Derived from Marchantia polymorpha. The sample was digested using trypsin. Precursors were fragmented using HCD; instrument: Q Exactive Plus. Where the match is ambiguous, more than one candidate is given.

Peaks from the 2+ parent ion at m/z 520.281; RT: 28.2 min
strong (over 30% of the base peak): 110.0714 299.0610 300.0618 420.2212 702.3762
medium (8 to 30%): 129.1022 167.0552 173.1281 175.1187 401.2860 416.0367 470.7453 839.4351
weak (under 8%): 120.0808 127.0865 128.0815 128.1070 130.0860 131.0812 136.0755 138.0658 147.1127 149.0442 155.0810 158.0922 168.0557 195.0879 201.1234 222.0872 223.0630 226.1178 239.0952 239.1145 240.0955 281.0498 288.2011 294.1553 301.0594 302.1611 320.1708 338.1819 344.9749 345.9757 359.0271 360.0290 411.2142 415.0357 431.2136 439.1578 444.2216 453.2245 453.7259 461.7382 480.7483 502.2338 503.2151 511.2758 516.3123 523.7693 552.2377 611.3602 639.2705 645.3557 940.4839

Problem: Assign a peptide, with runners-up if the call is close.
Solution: VTHGEDLIR (prob. 0.99)

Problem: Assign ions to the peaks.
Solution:
| m/z | ion |
|---|---|
| 110.0714 | immonium H |
| 158.0922 | y(1)-NH3 |
| 173.1281 | a(2) |
| 175.1187 | y(1) |
| 195.0879 | internal HG |
| 201.1234 | b(2) |
| 239.1145 | internal TH |
| 288.2011 | y(2) |
| 320.1708 | b(3)-H2O |
| 338.1819 | b(3) |
| 401.2860 | y(3) |
| 411.2142 | y(7)-H2O 2+ |
| 420.2212 | y(7) 2+ |
| 439.1578 | internal HGED |
| 461.7382 | y(8)-H2O 2+ |
| 470.7453 | y(8) 2+ |
| 511.2758 | precursor-H2O 2+ |
| 516.3123 | y(4) |
| 639.2705 | b(6) |
| 645.3557 | y(5) |
| 702.3762 | y(6) |
| 839.4351 | y(7) |
| 940.4839 | y(8) |

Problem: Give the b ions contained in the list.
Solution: b2, b3 and b6.

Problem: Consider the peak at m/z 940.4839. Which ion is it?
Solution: The m/z 940.4839 peak is y(8), meaning the last 8 residues (THGEDLIR), charge 1+.

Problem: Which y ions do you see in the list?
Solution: y1, y2, y3, y4, y5, y6, y7 and y8.